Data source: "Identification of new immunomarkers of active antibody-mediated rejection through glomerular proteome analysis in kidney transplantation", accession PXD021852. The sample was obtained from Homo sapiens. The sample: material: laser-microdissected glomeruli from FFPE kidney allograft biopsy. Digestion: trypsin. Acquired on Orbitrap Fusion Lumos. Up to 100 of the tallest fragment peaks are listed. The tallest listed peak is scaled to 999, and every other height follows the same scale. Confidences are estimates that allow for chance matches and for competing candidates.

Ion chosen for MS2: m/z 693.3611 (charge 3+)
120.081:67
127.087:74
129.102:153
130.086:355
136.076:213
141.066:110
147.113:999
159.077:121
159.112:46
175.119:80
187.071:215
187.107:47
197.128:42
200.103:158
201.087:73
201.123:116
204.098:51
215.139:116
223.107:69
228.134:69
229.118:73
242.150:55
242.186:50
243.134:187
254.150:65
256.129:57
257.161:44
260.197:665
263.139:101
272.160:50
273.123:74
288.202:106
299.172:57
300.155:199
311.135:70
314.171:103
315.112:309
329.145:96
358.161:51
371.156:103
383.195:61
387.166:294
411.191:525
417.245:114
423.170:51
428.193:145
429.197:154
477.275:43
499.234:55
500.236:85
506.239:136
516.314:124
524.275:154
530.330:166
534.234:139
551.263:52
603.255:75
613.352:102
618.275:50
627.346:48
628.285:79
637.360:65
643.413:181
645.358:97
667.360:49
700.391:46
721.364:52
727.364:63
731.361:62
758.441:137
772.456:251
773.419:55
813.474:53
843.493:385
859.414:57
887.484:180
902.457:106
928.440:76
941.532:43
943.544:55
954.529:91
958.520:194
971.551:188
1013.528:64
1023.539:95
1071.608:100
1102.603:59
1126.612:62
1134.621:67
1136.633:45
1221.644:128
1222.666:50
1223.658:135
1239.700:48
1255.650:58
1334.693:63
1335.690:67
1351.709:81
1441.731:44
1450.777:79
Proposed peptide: ADLEAQVQSLKEELLC(+47.98)LK, 0.90
Modified residues: trioxidation on C16; Formula: C88H152N22O33S; Monoisotopic mass: 2077.0613 Da; Error: +0.1 ppm; Intensity explained: 42%; Bonds covered: 14 of 17; Protein match: Keratin, type I cytoskeletal 39 (KRT39, Q6A163); Taxon: Homo sapiens; Order not fixed by the main ion series: A1-D2, K11-E13
Identified fragments: {"147.113": "y1", "260.197": "y2", "411.191": "y3", "524.275": "y4", "637.360": "y5", "1023.539": "y8", "1136.633": "y9", "1223.658": "y10", "1351.709": "y11", "1450.777": "y12", "187.071": "b2", "300.155": "b3", "429.197": "b4", "500.236": "b5", "628.285": "b6", "727.364": "b7", "1441.731": "b13", "721.364": "b13^2", "129.102": "y1-H2O", "130.086": "y1-NH3", "242.186": "y2-H2O", "1334.693": "y11-NH3", "667.360": "y11-H2O^2", "159.077": "a2", "272.160": "a3", "299.172": "internal AQV", "311.135": "internal EAQ-H2O", "314.171": "internal LEA", "329.145": "internal EAQ", "358.161": "internal DLE", "1335.690": "y11-NH3 13C"}